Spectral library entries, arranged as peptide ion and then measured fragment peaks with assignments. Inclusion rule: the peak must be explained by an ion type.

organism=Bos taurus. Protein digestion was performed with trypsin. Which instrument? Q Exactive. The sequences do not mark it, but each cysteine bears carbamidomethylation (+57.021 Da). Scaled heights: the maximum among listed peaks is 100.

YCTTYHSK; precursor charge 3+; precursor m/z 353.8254
110.072 23 imm H
129.103 28 y1-H2O
130.087 19 y1-NH3
133.044 12 imm C(cam)
136.076 100 imm Y
147.114 15 y1
216.135 2 y2-H2O
225.099 5 internal HS
234.146 8 y2
296.108 2 a2
301.131 3 internal YH
324.103 2 b2
371.205 9 y3
402.179 2 internal TYH
516.259 2 y4-H2O
534.269 8 y4
635.317 7 y5
736.365 2 y6
Estimated confidence: 99%